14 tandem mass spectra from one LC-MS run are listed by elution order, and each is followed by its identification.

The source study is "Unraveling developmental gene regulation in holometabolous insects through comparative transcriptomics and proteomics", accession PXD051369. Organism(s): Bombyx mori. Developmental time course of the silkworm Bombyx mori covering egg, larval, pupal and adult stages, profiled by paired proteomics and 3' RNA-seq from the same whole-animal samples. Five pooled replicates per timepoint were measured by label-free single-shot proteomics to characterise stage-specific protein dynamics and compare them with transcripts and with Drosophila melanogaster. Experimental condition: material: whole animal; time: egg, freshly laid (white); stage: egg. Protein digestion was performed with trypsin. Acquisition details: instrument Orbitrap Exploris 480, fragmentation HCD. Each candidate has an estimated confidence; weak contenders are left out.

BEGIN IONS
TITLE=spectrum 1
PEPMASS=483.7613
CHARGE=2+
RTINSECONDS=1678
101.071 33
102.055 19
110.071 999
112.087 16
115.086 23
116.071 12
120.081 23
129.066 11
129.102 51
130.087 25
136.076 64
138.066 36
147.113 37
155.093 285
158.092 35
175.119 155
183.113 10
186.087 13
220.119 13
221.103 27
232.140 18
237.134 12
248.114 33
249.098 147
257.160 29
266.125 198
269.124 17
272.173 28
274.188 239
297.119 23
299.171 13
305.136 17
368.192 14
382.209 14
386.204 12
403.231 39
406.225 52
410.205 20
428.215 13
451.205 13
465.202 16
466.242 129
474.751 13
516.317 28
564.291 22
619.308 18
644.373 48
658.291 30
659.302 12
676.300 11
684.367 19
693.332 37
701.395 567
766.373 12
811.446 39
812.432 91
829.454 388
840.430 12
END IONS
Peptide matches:
* HQGGALEVR (high, 99%)
Mods: none | Calculated mass: 965.5043 Da | Precursor error: +3.9 ppm | Share of listed intensity explained: 77% | Protein: Ecdysteroid 22-phosphate (eck, Q0PCR8) | Measured neutral mass: 965.508 Da
Fragment matches:
m/z 175.119: y1
m/z 274.188: y2
m/z 403.231: y3
m/z 516.317: y4
m/z 644.373: y6
m/z 701.395: y7
m/z 829.454: y8
m/z 266.125: b2
m/z 451.205: b5
m/z 564.291: b6
m/z 693.332: b7
m/z 158.092: y1-NH3
m/z 257.160: y2-NH3
m/z 386.204: y3-NH3
m/z 684.367: y7-NH3
m/z 811.446: y8-H2O
m/z 812.432: y8-NH3
m/z 406.225: y8-H2O 2+
m/z 248.114: b2-H2O
m/z 249.098: b2-NH3
m/z 305.136: b3-H2O
m/z 676.300: b7-NH3
m/z 474.751: precursor-H2O 2+
m/z 129.066: GA internal
m/z 186.087: QG internal
m/z 299.171: GGAL internal
m/z 101.071: imm. Q
m/z 102.055: imm. E
m/z 110.071: imm. H
m/z 112.087: imm. R-NH3

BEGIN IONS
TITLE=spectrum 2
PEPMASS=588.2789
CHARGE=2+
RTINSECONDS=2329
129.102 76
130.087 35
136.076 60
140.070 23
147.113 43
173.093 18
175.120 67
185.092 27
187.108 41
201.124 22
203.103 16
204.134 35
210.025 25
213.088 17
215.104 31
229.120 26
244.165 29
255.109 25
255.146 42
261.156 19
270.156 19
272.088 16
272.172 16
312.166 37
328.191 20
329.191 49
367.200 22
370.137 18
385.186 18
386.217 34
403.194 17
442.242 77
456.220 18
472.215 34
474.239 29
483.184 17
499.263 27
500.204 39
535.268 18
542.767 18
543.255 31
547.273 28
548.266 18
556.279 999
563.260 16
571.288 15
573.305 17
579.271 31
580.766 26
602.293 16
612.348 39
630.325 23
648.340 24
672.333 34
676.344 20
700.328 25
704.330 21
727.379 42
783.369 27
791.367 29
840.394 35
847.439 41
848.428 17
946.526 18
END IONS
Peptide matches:
* [+42.0106]-ADRDLSM[+15.9949]GPR (high, 99%)
Mods: acetylation on the N-terminus and oxidation on M7 | Calculated mass: 1174.5401 Da | Precursor error: +2.7 ppm | Share of listed intensity explained: 58% | Protein: Density-regulated protein (101745156, A0A8R1WLG0) | Measured neutral mass: 1174.543 Da
Fragment matches:
m/z 175.120: y1
m/z 272.172: y2
m/z 329.191: y3
m/z 563.260: y5
m/z 676.344: y6
m/z 791.367: y7
m/z 474.239: y8 2+
m/z 385.186: b3
m/z 500.204: b4
m/z 700.328: b6
m/z 255.146: y2-NH3
m/z 312.166: y3-NH3
m/z 499.263: y5-CH4SO
m/z 612.348: y6-CH4SO
m/z 442.242: y8-CH4SO 2+
m/z 483.184: b4-NH3
m/z 472.215: a4
m/z 672.333: a6
m/z 556.279: precursor-CH4SO 2+
m/z 579.271: precursor-H2O 2+

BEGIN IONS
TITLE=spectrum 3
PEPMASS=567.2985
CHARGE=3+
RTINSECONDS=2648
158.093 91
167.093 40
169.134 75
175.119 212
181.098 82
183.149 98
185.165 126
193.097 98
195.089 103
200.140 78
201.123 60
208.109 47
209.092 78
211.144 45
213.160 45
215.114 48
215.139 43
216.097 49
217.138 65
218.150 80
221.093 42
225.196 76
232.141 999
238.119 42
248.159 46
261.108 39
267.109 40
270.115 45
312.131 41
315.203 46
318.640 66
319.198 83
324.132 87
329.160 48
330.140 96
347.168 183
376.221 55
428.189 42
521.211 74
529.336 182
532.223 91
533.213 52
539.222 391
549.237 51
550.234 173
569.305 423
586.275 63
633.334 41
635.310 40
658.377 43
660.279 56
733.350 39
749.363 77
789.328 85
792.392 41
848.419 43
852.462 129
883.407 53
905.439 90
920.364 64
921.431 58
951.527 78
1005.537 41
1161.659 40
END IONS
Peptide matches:
* HGESQPLVGHEPITAK (high, 99%)
Mods: none | Calculated mass: 1698.8689 Da | Precursor error: +2.8 ppm | Share of listed intensity explained: 32% | Measured neutral mass: 1698.874 Da
Fragment matches:
m/z 218.150: y2
m/z 319.198: y3
m/z 529.336: y5
m/z 658.377: y6
m/z 852.462: y8
m/z 951.527: y9
m/z 1161.659: y11
m/z 195.089: b2
m/z 324.132: b3
m/z 539.222: b5
m/z 270.115: b5 2+
m/z 318.640: b6 2+
m/z 749.363: b7
m/z 848.419: b8
m/z 905.439: b9
m/z 586.275: b11 2+
m/z 200.140: y2-H2O
m/z 201.123: y2-NH3
m/z 521.211: b5-H2O
m/z 261.108: b5-H2O 2+
m/z 733.350: b14-NH3 2+
m/z 167.093: a2
m/z 633.334: PLVGHE internal

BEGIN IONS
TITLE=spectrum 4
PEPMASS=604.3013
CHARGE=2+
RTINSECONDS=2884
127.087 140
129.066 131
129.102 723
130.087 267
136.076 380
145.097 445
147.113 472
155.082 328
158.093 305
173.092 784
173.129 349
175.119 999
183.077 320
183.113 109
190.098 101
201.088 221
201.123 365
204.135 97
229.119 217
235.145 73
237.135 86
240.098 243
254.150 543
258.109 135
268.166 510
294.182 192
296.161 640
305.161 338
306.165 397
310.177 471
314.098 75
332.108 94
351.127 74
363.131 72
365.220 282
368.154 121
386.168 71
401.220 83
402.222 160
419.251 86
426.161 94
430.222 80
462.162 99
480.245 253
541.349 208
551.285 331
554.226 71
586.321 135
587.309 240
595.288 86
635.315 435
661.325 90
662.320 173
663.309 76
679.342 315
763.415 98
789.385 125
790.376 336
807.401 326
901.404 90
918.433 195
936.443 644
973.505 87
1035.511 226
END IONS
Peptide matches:
* ATVEQQADAFK (high, 99%)
Mods: none | Calculated mass: 1206.5881 Da | Precursor error: -0.0 ppm | Share of listed intensity explained: 44% | Measured neutral mass: 1206.588 Da
Fragment matches:
m/z 147.113: y1
m/z 294.182: y2
m/z 365.220: y3
m/z 480.245: y4
m/z 551.285: y5
m/z 679.342: y6
m/z 807.401: y7
m/z 936.443: y8
m/z 1035.511: y9
m/z 173.092: b2
m/z 129.102: y1-H2O
m/z 130.087: y1-NH3
m/z 661.325: y6-H2O
m/z 662.320: y6-NH3
m/z 789.385: y7-H2O
m/z 790.376: y7-NH3
m/z 918.433: y8-H2O
m/z 155.082: b2-H2O
m/z 254.150: b3-H2O
m/z 145.097: a2
m/z 258.109: ADA internal
m/z 386.168: EQQ internal

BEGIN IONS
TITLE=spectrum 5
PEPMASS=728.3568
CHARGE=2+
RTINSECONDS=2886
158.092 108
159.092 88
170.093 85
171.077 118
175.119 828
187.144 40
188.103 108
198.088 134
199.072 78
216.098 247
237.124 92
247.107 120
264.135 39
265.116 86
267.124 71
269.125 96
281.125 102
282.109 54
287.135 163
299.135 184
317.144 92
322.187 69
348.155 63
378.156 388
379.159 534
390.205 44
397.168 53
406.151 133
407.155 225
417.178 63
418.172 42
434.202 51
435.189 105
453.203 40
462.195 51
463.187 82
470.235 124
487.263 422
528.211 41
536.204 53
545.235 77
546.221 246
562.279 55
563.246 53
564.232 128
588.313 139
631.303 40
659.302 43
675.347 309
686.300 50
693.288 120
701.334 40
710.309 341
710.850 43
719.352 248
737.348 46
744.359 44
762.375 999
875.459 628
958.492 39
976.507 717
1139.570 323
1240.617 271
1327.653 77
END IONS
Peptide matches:
* QSTYTLSSTPGSAR (high, 99%)
Mods: none | Calculated mass: 1454.7001 Da | Precursor error: -0.7 ppm | Share of listed intensity explained: 64% | Protein: Uncharacterized protein (A0A8R2AH50) | Measured neutral mass: 1454.699 Da
Fragment matches:
m/z 175.119: y1
m/z 487.263: y5
m/z 588.313: y6
m/z 675.347: y7
m/z 762.375: y8
m/z 875.459: y9
m/z 976.507: y10
m/z 1139.570: y11
m/z 1240.617: y12
m/z 1327.653: y13
m/z 216.098: b2
m/z 317.144: b3
m/z 158.092: y1-NH3
m/z 470.235: y5-NH3
m/z 744.359: y8-H2O
m/z 958.492: y10-H2O
m/z 198.088: b2-H2O
m/z 199.072: b2-NH3
m/z 299.135: b3-H2O
m/z 462.195: b4-H2O
m/z 463.187: b4-NH3
m/z 563.246: b5-H2O
m/z 564.232: b5-NH3
m/z 188.103: a2
m/z 719.352: precursor-H2O 2+
m/z 237.124: TY-CO internal
m/z 247.107: TY-H2O internal
m/z 265.116: TY internal

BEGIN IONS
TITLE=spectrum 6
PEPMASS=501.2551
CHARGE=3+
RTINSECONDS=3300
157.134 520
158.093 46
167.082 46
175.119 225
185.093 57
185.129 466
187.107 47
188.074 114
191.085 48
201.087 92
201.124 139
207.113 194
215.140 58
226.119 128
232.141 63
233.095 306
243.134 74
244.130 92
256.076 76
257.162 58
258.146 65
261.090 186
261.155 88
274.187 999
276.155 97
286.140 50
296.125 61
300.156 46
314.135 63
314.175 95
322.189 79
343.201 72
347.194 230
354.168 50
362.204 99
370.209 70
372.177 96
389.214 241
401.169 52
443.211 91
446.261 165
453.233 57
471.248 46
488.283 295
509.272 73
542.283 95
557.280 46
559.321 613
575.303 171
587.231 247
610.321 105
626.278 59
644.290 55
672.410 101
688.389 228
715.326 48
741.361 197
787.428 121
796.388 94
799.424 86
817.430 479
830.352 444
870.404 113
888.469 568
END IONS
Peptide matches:
* DKPSESADIAVDVR (high, 99%)
Mods: none | Calculated mass: 1500.7420 Da | Precursor error: +1.0 ppm | Share of listed intensity explained: 40% | Protein: Endothelial-monocyte activating polypeptide II (692809, Q2F6A4) | Measured neutral mass: 1500.743 Da
Fragment matches:
m/z 175.119: y1
m/z 274.187: y2
m/z 389.214: y3
m/z 488.283: y4
m/z 559.321: y5
m/z 672.410: y6
m/z 787.428: y7
m/z 244.130: b2
m/z 644.290: b6
m/z 715.326: b7
m/z 830.352: b8
m/z 557.280: b11 2+
m/z 158.093: y1-NH3
m/z 257.162: y2-NH3
m/z 226.119: b2-H2O
m/z 626.278: b6-H2O
m/z 314.135: b6-NH3 2+
m/z 286.140: AVD internal
m/z 300.156: ADI internal
m/z 401.169: PSES internal
m/z 587.231: PSESAD internal
Likely co-fragmented peptide: IAELEVAEK, 2+, precursor 501.28. Ions: b2 185.129, y2 276.155, y3 347.194, y4 446.261, y5 575.303, y6 688.389, y7 817.430, y8 888.469

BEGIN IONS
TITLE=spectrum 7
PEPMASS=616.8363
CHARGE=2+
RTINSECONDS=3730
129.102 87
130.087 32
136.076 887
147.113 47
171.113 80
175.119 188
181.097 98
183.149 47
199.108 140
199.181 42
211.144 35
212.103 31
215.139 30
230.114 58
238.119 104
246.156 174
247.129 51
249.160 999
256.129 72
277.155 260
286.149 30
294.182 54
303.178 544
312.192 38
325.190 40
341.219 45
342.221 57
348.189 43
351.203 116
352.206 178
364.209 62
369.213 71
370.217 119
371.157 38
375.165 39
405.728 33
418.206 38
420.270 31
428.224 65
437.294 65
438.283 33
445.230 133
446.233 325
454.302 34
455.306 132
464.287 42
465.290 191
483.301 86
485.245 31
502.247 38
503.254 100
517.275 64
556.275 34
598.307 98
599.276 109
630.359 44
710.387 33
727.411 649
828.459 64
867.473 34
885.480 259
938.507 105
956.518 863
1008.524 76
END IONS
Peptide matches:
* YIAGTPIVDQR (high, 99%)
Mods: none | Calculated mass: 1231.6561 Da | Precursor error: +1.6 ppm | Share of listed intensity explained: 69% | Measured neutral mass: 1231.658 Da
Fragment matches:
m/z 175.119: y1
m/z 303.178: y2
m/z 418.206: y3
m/z 517.275: y4
m/z 630.359: y5
m/z 727.411: y6
m/z 364.209: y6 2+
m/z 828.459: y7
m/z 885.480: y8
m/z 956.518: y9
m/z 277.155: b2
m/z 348.189: b3
m/z 286.149: y2-NH3
m/z 710.387: y6-NH3
m/z 405.728: y7-H2O 2+
m/z 867.473: y8-H2O
m/z 938.507: y9-H2O
m/z 249.160: a2
m/z 171.113: TP-CO internal
m/z 181.097: TP-H2O internal
m/z 183.149: PI-CO internal
m/z 199.108: TP internal
m/z 211.144: PI internal
m/z 212.103: AGT-H2O internal
m/z 230.114: AGT internal
m/z 238.119: GTP-H2O internal
m/z 256.129: GTP internal
m/z 294.182: TPI-H2O internal
m/z 312.192: TPI internal
m/z 369.213: GTPI internal
m/z 136.076: imm. Y

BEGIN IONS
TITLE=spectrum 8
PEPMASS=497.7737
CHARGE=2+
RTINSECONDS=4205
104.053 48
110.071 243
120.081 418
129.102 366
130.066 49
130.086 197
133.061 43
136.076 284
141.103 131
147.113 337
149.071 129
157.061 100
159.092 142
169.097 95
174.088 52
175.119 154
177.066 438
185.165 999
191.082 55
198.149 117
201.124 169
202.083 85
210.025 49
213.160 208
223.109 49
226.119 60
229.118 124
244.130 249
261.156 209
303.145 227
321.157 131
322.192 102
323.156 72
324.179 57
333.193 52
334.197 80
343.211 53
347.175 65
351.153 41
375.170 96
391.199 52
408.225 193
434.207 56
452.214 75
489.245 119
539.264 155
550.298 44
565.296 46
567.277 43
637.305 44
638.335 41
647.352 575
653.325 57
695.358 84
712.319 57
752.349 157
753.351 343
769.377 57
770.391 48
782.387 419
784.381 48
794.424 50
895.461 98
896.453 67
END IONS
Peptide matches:
* VLSGVMFNK (high, 99%)
Mods: none | Calculated mass: 993.5317 Da | Precursor error: +1.1 ppm | Share of listed intensity explained: 43% | Protein: T-complex protein 1 subunit gamma (101744569, A0A8R1WM51) | Measured neutral mass: 993.533 Da
Fragment matches:
m/z 147.113: y1
m/z 261.156: y2
m/z 408.225: y3
m/z 539.264: y4
m/z 638.335: y5
m/z 695.358: y6
m/z 782.387: y7
m/z 213.160: b2
m/z 129.102: y1-H2O
m/z 130.086: y1-NH3
m/z 244.130: y2-NH3
m/z 391.199: y3-NH3
m/z 185.165: a2
m/z 375.170: SGVM internal
m/z 104.053: imm. M
m/z 120.081: imm. F

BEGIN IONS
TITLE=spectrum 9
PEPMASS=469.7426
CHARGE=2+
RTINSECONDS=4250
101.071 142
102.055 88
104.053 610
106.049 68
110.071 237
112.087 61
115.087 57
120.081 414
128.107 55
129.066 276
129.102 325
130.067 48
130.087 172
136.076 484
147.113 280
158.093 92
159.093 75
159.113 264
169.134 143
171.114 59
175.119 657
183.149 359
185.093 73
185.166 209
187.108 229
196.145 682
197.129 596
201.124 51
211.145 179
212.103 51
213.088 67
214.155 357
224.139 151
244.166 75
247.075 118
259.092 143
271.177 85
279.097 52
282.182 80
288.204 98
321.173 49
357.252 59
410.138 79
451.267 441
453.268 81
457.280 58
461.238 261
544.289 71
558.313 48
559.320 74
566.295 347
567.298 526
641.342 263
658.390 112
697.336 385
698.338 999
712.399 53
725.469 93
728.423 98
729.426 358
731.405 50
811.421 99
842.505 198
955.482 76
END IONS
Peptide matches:
* QIMDYIR (high, 99%)
Mods: none | Calculated mass: 937.4691 Da | Precursor error: +1.6 ppm | Share of listed intensity explained: 30% | Protein: B3/B4 tRNA-binding domain-containing protein (A0A8R1WIQ6) | Measured neutral mass: 937.471 Da
Fragment matches:
m/z 175.119: y1
m/z 288.204: y2
m/z 451.267: y3
m/z 566.295: y4
m/z 697.336: y5
m/z 158.093: y1-NH3
m/z 271.177: y2-NH3
m/z 224.139: b2-H2O
m/z 101.071: a1
m/z 214.155: a2
m/z 410.138: MDY internal
m/z 104.053: imm. M
m/z 112.087: imm. R-NH3
m/z 136.076: imm. Y

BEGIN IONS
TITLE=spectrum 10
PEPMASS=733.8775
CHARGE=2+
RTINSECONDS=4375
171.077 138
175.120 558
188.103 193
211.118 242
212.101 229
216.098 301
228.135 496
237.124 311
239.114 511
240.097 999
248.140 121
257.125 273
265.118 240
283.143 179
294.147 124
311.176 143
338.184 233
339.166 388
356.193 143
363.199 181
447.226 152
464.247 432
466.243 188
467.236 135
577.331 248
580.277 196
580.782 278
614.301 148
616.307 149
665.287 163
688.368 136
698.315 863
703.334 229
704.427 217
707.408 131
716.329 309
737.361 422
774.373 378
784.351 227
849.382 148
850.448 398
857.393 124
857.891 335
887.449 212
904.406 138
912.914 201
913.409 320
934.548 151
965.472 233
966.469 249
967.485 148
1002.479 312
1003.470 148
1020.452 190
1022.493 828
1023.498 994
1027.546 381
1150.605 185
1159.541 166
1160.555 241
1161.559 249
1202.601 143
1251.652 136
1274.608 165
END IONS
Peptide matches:
* NTTSENLYNIAVK (fairly high, 90%)
Mods: none | Calculated mass: 1465.7413 Da | Precursor error: -0.6 ppm | Share of listed intensity explained: 6% | Measured neutral mass: 1465.740 Da
Fragment matches:
m/z 707.408: y6
m/z 934.548: y8
m/z 1150.605: y10
m/z 1251.652: y11
m/z 216.098: b2
m/z 188.103: a2
Likely co-fragmented peptide: QQVQFYENHGDIC[+57.0215]ITTSR, 3+, precursor 732.68. Ions: y1 175.120, b2 257.125, b3 356.193, y3 363.199, y4 464.247, y5 577.331, y6 737.361, y7 850.448, y8 965.472, y9 1022.493

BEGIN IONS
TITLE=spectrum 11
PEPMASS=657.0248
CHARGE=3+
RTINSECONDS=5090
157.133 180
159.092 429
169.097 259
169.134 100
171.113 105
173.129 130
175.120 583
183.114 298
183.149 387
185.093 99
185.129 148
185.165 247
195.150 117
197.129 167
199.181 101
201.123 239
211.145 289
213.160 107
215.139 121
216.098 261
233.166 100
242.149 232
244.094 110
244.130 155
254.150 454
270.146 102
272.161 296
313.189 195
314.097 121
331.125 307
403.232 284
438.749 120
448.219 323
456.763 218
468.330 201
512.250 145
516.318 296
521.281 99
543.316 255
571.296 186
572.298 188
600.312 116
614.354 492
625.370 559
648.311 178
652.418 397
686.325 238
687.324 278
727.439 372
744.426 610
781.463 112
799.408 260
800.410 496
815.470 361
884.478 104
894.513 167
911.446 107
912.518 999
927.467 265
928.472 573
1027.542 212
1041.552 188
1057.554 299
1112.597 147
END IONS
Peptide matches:
* RVIVPSQNM[+15.9949]FEPIAVPR (fairly high, 90%)
Mods: oxidation on M9 | Calculated mass: 1968.0615 Da | Precursor error: -4.5 ppm | Share of listed intensity explained: 13% | Protein: Cuticle protein (101737341, A0A8R2APN8) | Measured neutral mass: 1968.053 Da
Fragment matches:
m/z 175.120: y1
m/z 781.463: y7
m/z 468.330: b4
m/z 652.418: b6
m/z 894.513: b8
m/z 1041.552: b9
m/z 521.281: b9 2+
m/z 1057.554: y9-H2O

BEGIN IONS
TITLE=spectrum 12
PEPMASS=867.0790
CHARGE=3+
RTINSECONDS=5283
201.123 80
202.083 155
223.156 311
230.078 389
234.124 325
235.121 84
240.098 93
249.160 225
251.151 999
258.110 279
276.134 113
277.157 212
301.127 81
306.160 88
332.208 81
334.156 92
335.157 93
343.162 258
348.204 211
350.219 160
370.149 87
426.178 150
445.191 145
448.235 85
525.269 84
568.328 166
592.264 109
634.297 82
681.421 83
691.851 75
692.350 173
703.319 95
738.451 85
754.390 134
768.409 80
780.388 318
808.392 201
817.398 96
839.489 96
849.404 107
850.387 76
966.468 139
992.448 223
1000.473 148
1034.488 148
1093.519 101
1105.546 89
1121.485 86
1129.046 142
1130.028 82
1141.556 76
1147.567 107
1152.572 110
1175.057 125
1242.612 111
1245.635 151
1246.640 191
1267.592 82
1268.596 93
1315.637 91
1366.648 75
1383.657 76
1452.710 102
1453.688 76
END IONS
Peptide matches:
* NDIASVAEEANDKHLTAWADIC[+57.0215]R (fairly high, 90%)
Mods: carbamidomethylation on C22 | Calculated mass: 2598.2133 Da | Precursor error: +0.7 ppm | Share of listed intensity explained: 19% | Protein: UDP-galactose 4-epimerase (692916, Q2F5U7) | Measured neutral mass: 2598.215 Da
Fragment matches:
m/z 448.235: y3
m/z 634.297: y5
m/z 992.448: y8
m/z 1105.546: y9
m/z 1242.612: y10
m/z 1093.519: y19 2+
m/z 1129.046: y20 2+
m/z 230.078: b2
m/z 343.162: b3
m/z 1000.473: b10
m/z 202.083: a2

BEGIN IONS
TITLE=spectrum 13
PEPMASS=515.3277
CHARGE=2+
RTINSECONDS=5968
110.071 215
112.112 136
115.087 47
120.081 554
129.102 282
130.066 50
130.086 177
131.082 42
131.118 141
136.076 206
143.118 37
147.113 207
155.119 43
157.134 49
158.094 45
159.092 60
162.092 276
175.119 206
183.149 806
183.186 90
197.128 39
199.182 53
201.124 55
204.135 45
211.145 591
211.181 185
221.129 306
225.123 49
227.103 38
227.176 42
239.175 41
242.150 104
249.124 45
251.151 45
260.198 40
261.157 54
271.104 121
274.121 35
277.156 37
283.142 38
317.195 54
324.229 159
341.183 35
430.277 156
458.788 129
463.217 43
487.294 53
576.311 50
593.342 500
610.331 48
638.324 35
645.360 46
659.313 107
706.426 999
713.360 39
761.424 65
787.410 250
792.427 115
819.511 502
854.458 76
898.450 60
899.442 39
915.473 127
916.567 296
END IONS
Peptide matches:
* IPILYLAAR (high, 99%)
Mods: none | Calculated mass: 1028.6383 Da | Precursor error: +2.5 ppm | Share of listed intensity explained: 51% | Measured neutral mass: 1028.641 Da
Fragment matches:
m/z 175.119: y1
m/z 317.195: y3
m/z 430.277: y4
m/z 593.342: y5
m/z 706.426: y6
m/z 819.511: y7
m/z 916.567: y8
m/z 458.788: y8 2+
m/z 211.145: b2
m/z 324.229: b3
m/z 158.094: y1-NH3
m/z 576.311: y5-NH3
m/z 183.149: a2
m/z 199.182: IL-CO internal
m/z 227.176: IL internal
m/z 277.156: LY internal
m/z 487.294: PILY internal
m/z 136.076: imm. Y

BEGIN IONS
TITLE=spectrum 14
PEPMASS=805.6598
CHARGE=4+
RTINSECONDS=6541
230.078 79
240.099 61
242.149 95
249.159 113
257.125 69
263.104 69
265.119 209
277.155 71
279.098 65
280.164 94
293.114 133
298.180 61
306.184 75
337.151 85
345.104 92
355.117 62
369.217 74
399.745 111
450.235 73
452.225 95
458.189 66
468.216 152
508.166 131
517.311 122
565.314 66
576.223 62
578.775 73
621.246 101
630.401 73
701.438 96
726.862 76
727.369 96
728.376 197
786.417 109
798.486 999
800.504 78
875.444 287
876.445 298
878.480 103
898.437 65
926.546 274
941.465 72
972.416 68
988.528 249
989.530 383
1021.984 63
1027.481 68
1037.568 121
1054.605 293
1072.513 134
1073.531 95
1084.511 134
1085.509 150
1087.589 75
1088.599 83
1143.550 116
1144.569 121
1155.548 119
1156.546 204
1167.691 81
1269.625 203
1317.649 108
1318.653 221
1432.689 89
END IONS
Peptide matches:
* NTQDFTGHALALYLDDNYLQQPAIQTIR (fairly high, 90%)
Mods: none | Calculated mass: 3218.5996 Da | Precursor error: +3.2 ppm | Share of listed intensity explained: 38% | Protein: Rab GDP dissociation inhibitor (101738804, A0A8R2ANU0) | Measured neutral mass: 3218.610 Da
Fragment matches:
m/z 517.311: y4
m/z 630.401: y5
m/z 701.438: y6
m/z 798.486: y7
m/z 399.745: y7 2+
m/z 926.546: y8
m/z 1054.605: y9
m/z 1167.691: y10
m/z 972.416: b9
m/z 1085.509: b10
m/z 1156.546: b11
m/z 578.775: b11 2+
m/z 1269.625: b12
m/z 1432.689: b13
m/z 1037.568: y9-NH3
m/z 345.104: DDN internal
m/z 458.189: LDDN internal
m/z 508.166: DDNY internal